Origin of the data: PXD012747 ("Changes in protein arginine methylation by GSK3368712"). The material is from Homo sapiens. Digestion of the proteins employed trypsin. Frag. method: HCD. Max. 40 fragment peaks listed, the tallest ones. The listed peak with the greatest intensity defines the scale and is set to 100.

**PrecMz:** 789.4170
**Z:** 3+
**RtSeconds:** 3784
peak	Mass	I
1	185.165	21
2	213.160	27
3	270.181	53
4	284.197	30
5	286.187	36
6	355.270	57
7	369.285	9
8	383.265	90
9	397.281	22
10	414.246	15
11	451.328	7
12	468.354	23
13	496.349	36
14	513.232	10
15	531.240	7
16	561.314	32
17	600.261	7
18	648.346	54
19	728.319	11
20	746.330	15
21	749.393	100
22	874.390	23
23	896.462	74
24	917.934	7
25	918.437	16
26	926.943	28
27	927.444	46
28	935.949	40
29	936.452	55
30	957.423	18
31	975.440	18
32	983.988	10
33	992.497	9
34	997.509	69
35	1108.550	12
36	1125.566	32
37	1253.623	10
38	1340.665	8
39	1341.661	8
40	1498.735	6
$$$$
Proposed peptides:
- VLGIIPSSTGTSQQTFTSFQPR[+14.0157] - 99%
Elemental formula: C105H168N28O34
Monoisotopic mass: 2365.2278 Da
Share of listed intensity explained: 88%
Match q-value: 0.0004
Protein's organism: Homo sapiens
Neutral mass: 2365.229 Da
Assigned peaks: 185.165: a2; 213.160: b2; 270.181: b3; 284.197: LGI internal; 286.187: y2; 355.270: a4; 383.265: b4; 397.281: LGII internal; 414.246: y3; 468.354: a5; 496.349: b5; 531.240: PSSTGT internal; 561.314: y4; 648.346: y5; 749.393: y6; 896.462: y7; 926.943: y17-H2O++; 927.444: y17-NH3++; 935.949: y17++; 936.452: y17++ isotope; 983.988: y18-NH3++; 992.497: y18++; 997.509: y8; 1108.550: y9-NH3; 1125.566: y9; 1253.623: y10; 1340.665: y11; 1341.661: y11 isotope; 1498.735: y13